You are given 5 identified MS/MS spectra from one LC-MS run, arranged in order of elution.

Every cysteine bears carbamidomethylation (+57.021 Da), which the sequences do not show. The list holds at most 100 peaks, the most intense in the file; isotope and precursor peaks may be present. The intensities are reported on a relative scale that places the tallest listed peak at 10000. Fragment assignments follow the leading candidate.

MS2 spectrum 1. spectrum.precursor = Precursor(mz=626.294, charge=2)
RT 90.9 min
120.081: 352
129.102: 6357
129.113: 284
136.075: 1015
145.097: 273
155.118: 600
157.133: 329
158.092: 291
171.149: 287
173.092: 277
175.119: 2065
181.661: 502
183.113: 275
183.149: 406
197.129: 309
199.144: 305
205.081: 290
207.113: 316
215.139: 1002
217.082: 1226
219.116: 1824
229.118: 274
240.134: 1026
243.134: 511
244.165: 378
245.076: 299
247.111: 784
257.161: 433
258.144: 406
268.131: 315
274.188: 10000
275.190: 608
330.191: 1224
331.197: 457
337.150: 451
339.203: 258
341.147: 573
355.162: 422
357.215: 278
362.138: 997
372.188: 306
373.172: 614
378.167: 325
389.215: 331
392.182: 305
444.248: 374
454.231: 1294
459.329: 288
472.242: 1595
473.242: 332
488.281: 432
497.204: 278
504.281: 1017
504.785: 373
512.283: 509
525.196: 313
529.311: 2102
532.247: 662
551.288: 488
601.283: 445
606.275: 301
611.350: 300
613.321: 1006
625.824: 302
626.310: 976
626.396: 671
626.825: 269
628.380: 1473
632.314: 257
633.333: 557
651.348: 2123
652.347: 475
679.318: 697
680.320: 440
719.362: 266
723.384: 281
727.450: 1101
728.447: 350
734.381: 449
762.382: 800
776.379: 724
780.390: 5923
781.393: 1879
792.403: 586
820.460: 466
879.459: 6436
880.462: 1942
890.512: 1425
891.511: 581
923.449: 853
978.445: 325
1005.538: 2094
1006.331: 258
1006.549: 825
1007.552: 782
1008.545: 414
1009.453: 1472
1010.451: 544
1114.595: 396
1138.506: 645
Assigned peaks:
m/z 175.119: y1
m/z 532.247: y5
m/z 679.318: y6
m/z 792.403: y7
m/z 1009.453: y9
m/z 1138.506: y10
m/z 243.134: b2
m/z 158.092: y1-17
m/z 215.139: a2
m/z 120.081: imm. F
m/z 129.113: imm. R
m/z 680.320: y6 iso1
m/z 1010.451: y9 iso1
ID: IEGCLFGNGER
Confidence: fairly confident
From protein: 2-isopropylmalate synthase (leuA, P9WQB3)
Protein positions: 308-318
Probable co-eluting peptide: DEKVEYVDVR/2 at m/z 626.31, with b2 245.076, y2 274.188, b3 373.172, y3 389.215, b4 472.242, y4 488.281, b5 601.283, y5 651.348, y6 780.390, y7 879.459, b8 978.445, y8 1007.552

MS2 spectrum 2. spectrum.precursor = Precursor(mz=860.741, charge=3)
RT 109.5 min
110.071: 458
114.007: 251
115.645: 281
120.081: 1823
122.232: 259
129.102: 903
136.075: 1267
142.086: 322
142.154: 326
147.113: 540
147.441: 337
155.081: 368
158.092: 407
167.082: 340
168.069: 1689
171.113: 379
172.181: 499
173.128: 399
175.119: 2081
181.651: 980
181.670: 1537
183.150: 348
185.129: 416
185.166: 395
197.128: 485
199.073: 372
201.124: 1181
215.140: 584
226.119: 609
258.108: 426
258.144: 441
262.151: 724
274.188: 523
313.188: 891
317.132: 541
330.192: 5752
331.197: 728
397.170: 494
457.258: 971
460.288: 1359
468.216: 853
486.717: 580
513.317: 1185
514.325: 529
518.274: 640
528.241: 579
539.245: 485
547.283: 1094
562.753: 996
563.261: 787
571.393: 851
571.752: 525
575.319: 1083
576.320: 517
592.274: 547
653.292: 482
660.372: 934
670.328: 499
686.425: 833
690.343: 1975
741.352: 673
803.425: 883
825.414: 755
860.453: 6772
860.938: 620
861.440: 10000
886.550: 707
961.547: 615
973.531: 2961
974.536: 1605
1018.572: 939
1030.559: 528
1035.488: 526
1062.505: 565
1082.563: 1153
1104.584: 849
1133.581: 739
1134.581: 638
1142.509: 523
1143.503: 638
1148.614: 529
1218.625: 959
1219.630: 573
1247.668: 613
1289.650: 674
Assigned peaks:
m/z 175.119: y1
m/z 460.288: y4
m/z 575.319: y5
m/z 690.343: y6
m/z 803.425: y7
m/z 973.531: y9
m/z 1104.584: y10
m/z 1218.625: y11
m/z 1289.650: y12
m/z 313.188: b3
m/z 741.352: b9
m/z 158.092: y1-17
m/z 468.216: b5-17
m/z 539.245: b6-17
m/z 653.292: b8-17
m/z 1142.509: b14-18
m/z 1143.503: b14-17
m/z 576.320: y5 iso1
m/z 974.536: y9 iso1
m/z 1219.630: y11 iso1
ID: QALGDAGGASGSTSMANMLGIDDTIAR
Confidence: fairly confident
From protein: Uncharacterized protein (Rv0756c, P71813)
Protein positions: 38-64

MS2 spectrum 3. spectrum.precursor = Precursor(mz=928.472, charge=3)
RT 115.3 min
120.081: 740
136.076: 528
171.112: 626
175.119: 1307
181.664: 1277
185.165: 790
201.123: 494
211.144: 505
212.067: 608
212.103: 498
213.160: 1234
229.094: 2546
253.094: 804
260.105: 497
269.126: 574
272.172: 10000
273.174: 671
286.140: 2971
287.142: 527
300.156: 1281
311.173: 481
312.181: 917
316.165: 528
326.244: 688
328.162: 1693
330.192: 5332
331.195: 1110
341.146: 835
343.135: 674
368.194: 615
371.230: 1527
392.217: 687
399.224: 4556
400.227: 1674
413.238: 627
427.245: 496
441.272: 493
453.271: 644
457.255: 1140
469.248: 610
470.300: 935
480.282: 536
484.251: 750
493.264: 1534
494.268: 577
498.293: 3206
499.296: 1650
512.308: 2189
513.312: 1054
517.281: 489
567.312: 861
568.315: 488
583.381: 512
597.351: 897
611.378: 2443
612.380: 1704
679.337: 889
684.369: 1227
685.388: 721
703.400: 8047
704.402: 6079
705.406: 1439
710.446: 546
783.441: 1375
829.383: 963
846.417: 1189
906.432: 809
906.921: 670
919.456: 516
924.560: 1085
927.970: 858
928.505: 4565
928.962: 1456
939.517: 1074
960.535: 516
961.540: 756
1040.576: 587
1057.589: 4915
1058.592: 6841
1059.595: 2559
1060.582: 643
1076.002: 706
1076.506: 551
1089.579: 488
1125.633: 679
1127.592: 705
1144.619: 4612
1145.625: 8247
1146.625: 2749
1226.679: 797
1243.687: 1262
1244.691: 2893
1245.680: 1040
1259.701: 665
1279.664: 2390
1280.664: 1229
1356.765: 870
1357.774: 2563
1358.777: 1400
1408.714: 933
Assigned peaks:
m/z 175.119: y1
m/z 272.172: y2
m/z 484.251: y4
m/z 684.369: y6
m/z 783.441: y7
m/z 392.217: y7^2
m/z 939.517: y9
m/z 1279.664: y12
m/z 1408.714: y13
m/z 229.094: b2
m/z 328.162: b3
m/z 846.417: b8
m/z 212.067: b2-17
m/z 829.383: b8-17
m/z 286.140: int EGV
m/z 316.165: int PFA
m/z 341.146: int EPN
m/z 120.081: imm. F
m/z 136.076: imm. Y
m/z 273.174: y2 iso1
m/z 287.142: int EGV iso1
m/z 1280.664: y12 iso1
ID: NNVVAANYPFATIEPNEGVVSLPDPR
Confidence: fairly confident
From protein: Ribosome-binding ATPase YchF (ychF, O53459)
Protein positions: 25-50
Probable co-eluting peptide: NNNLPLANPVNPTSITSNPQILLANR/3 at m/z 929.17, with b3 343.135, y8 924.560, y10 1125.633, y11 1226.679

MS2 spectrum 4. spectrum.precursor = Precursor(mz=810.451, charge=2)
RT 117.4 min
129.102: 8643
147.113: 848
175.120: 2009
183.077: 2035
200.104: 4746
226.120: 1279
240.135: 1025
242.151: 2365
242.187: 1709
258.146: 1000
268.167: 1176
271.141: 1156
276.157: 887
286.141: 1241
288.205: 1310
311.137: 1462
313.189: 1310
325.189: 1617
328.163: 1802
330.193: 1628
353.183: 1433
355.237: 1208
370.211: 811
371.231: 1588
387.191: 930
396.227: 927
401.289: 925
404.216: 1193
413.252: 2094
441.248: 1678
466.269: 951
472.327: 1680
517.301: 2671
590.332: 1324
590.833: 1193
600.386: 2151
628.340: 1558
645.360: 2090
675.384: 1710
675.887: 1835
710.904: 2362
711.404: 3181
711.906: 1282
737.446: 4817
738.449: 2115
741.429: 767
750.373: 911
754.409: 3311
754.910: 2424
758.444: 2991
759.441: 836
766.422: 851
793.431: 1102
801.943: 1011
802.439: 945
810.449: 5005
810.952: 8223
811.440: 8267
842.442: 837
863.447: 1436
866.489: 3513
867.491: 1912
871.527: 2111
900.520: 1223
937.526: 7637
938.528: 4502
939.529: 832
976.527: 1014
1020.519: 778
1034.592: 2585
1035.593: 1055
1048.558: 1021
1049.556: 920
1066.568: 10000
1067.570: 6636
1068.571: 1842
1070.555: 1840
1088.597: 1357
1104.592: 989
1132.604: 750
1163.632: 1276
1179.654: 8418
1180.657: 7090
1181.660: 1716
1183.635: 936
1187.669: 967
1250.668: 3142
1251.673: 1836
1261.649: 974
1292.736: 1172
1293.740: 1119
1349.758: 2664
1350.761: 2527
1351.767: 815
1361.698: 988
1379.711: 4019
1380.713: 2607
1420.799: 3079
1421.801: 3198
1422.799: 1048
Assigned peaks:
m/z 175.120: y1
m/z 288.205: y2
m/z 401.289: y3
m/z 472.327: y4
m/z 600.386: y5
m/z 737.446: y6
m/z 866.489: y7
m/z 937.526: y8
m/z 1066.568: y9
m/z 1179.654: y10
m/z 590.332: y10^2
m/z 1292.736: y11
m/z 1349.758: y12
m/z 675.384: y12^2
m/z 1420.799: y13
m/z 710.904: y13^2
m/z 200.104: b2
m/z 271.141: b3
m/z 328.163: b4
m/z 441.248: b5
m/z 754.409: b8
m/z 1020.519: b10
m/z 1048.558: y9-18
m/z 766.422: y14-17^2
m/z 183.077: b2-17
m/z 311.137: b4-17
m/z 413.252: a5
m/z 801.943: precursor-17^2
m/z 810.449: precursor^2
m/z 242.151: int AGL
m/z 313.189: int QAI
m/z 355.237: int AGLL
m/z 370.211: int QAGL
m/z 590.833: y10^2 iso1
m/z 675.887: y12^2 iso1
m/z 711.404: y13^2 iso1
m/z 711.906: y13^2 iso2
m/z 738.449: y6 iso1
m/z 802.439: precursor-17^2 iso1
m/z 810.952: precursor^2 iso1
m/z 867.491: y7 iso1
m/z 938.528: y8 iso1
m/z 939.529: y8 iso2
m/z 1049.556: y9-18 iso1
m/z 1067.570: y9 iso1
m/z 1068.571: y9 iso2
m/z 1180.657: y10 iso1
m/z 1181.660: y10 iso2
m/z 1293.740: y11 iso1
m/z 1350.761: y12 iso1
m/z 1351.767: y12 iso2
m/z 1421.801: y13 iso1
m/z 1422.799: y13 iso2
ID: AQAGLLEAEHQAIIR
Confidence: confident
From protein: ESAT-6-like protein EsxL (esxL, P9WNJ5)
Protein positions: 19-33
Probable co-eluting peptide: RAETGIIYIDEVDK/2 at m/z 811.43, with y1 147.113, b6 628.340, b7 741.429, b10 1132.604, b11 1261.649

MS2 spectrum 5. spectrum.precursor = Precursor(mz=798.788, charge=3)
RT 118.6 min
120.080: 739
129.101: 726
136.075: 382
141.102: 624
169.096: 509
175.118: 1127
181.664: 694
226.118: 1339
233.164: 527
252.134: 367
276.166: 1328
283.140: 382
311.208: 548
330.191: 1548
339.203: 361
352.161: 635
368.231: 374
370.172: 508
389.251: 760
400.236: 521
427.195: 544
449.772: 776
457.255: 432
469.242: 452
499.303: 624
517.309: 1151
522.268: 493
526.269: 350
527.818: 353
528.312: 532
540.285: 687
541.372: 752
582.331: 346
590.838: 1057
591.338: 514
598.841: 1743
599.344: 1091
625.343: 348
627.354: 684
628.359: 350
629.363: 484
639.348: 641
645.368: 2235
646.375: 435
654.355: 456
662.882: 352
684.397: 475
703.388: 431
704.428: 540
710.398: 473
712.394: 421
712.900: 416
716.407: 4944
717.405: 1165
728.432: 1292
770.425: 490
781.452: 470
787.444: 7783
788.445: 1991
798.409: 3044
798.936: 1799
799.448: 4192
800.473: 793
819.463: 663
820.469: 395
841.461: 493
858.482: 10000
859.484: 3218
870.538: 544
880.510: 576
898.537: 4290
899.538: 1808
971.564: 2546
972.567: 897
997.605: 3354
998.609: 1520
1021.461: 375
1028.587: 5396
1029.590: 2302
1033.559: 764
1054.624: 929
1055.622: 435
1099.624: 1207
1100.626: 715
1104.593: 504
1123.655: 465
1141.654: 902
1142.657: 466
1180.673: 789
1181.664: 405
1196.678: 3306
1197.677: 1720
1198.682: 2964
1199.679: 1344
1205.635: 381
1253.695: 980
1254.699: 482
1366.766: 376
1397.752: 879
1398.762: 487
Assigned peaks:
m/z 175.118: y1
m/z 276.166: y2
m/z 389.251: y3
m/z 517.309: y4
m/z 645.368: y5
m/z 716.407: y6
m/z 787.444: y7
m/z 858.482: y8
m/z 971.564: y9
m/z 1028.587: y10
m/z 1099.624: y11
m/z 1196.678: y12
m/z 598.841: y12^2
m/z 1253.695: y13
m/z 627.354: y13^2
m/z 1397.752: y15
m/z 528.312: b5
m/z 629.363: b6
m/z 728.432: b7
m/z 400.236: b8^2
m/z 898.537: b9
m/z 449.772: b9^2
m/z 997.605: b10
m/z 499.303: b10^2
m/z 1054.624: b11
m/z 527.818: b11^2
m/z 1141.654: b12
m/z 1198.682: b13
m/z 1366.766: b15
m/z 712.394: b16^2
m/z 841.461: y8-17
m/z 781.452: b8-18
m/z 1123.655: b12-18
m/z 1180.673: b13-18
m/z 590.838: b13-18^2
m/z 703.388: b16-18^2
m/z 870.538: a9
m/z 1197.677: precursor^2
m/z 141.102: int PA-28
m/z 169.096: int PA
m/z 226.118: int GPA
m/z 283.140: int GPAG
m/z 339.203: int PAGL
m/z 591.338: b13-18^2 iso1
m/z 599.344: y12^2 iso1
m/z 646.375: y5 iso1
m/z 712.900: b16^2 iso1
m/z 717.405: y6 iso1
m/z 788.445: y7 iso1
m/z 859.484: y8 iso1
m/z 899.538: b9 iso1
m/z 972.567: y9 iso1
m/z 998.609: b10 iso1
m/z 1029.590: y10 iso1
m/z 1055.622: b11 iso1
m/z 1100.626: y11 iso1
m/z 1142.657: b12 iso1
m/z 1199.679: b13 iso1
m/z 1254.699: y13 iso1
m/z 1398.762: y15 iso1
ID: KLTGQTVAVVGSGPAGLAAAQQLTR
Confidence: confident
From protein: Glutamate synthase [NADPH] small chain (gltD, P9WN19)
Protein positions: 141-165
Probable co-eluting peptide: FLDQLDAM[Oxidation]APATADVDYPLLAK/3 at m/z 798.74, with y5 541.372, y7 819.463, b9 1021.461, y9 1033.559, y10 1104.593, y11 1205.635

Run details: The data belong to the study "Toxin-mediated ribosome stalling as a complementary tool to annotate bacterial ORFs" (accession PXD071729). Material from Mycobacterium tuberculosis H37Rv was analysed. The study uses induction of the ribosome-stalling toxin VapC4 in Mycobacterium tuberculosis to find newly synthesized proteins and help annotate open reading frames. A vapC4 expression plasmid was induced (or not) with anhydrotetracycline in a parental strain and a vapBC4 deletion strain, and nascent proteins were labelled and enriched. Digestion of the proteins employed trypsin. Source instrument: Orbitrap Eclipse.